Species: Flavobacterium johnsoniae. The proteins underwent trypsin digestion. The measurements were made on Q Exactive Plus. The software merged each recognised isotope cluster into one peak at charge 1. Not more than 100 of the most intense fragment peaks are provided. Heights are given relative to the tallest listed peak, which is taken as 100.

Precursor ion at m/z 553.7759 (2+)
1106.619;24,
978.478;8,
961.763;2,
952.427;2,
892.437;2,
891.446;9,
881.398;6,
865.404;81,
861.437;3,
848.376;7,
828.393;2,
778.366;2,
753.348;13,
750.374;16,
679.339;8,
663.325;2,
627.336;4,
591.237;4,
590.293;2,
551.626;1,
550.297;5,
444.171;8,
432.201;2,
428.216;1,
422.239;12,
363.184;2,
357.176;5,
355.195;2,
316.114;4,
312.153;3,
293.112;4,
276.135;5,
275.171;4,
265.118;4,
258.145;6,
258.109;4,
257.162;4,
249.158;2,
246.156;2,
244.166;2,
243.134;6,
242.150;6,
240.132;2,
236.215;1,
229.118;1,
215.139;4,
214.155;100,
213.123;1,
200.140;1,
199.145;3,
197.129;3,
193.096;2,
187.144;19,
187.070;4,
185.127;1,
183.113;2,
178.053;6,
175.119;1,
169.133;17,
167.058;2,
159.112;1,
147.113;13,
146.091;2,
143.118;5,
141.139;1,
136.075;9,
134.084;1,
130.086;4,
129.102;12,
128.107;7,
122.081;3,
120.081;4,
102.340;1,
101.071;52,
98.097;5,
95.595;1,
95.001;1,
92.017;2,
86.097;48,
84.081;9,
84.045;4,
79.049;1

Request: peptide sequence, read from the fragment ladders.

The precursor at m/z 553.7759, charge 2+, has a neutral mass of 1105.537 Da.

y ladder from the C-terminus, baseline water + proton = 19.018:
y1 147.113: +128.095 = K
y2 275.171: +128.058 = Q
y3 422.239: +147.068 = F
y4 550.297: +128.058 = Q
y5 679.339: +129.042 = E
y6 750.374: +71.035 = A
y7 865.404: +115.030 = D
y8 978.478: +113.074 = L/I
From the last y ion to the intact peptide (MH+): 128.07 = a gap that fits Q, or A + G (order open)

b series, read from the N-terminus, starting from a proton (1.007):
b2 242.150: +241.143 = a gap that fits L/I + Q (order open)
b3 357.176: +115.026 = D
b4 428.216: +71.040 = A

Together the steps give [128.07]LDAEQFQK, with each open stretch written as its mass. Each L may be isoleucine.

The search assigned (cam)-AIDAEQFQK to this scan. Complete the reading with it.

128.07: (cam)-A, 128.059 by calculation
Peptide mass: 1105.540 Da (calculated).

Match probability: 85%
Annotated peaks: 147.11 y1 | 275.17 y2 | 422.24 y3 | 550.30 y4 | 679.34 y5 | 750.37 y6 | 865.40 y7 | 978.48 y8 | 242.15 b2 | 357.18 b3 | 428.22 b4 | 129.10 y1-H2O | 130.09 y1-NH3 | 257.16 y2-H2O | 258.15 y2-NH3 | 848.38 y7-NH3 | 101.07 a1 | 214.16 a2 | 187.07 DA internal | 229.12 ID internal | 258.11 EQ internal | 276.14 QF internal | 316.11 DAE internal | 444.17 DAEQ internal | 84.05 imm E-H2O | 84.08 imm K-NH3 | 86.10 imm L/I | 120.08 imm F